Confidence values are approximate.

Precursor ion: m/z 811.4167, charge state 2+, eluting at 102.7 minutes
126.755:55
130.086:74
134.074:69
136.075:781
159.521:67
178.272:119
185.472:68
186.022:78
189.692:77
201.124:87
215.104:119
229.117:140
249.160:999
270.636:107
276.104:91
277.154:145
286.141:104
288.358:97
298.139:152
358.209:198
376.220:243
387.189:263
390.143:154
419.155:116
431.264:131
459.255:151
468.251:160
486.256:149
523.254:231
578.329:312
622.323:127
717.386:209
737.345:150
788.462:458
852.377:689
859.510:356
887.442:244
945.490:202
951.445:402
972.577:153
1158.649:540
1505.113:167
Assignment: YGDGAADIAPIFGLNK, probability 0.90
Molecular formula: C74H112N18O23
Bonds covered: 6 of 15
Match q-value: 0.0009
Observed mass: 1620.819 Da
Residues the ladder does not order: Y1-A5, A6-D7, P10-I11, G13-K16
Identified fragments:
m/z 431.264: y4
m/z 578.329: y5
m/z 788.462: y7
m/z 859.510: y8
m/z 972.577: y9
m/z 1158.649: y11
m/z 130.086: y1-NH3
m/z 358.209: int PIF
m/z 136.075: immonium Y

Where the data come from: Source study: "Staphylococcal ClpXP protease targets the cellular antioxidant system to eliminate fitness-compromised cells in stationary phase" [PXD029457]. The material is from Staphylococcus aureus. Proteolysis was carried out with trypsin. Data acquired on Orbitrap Fusion Lumos.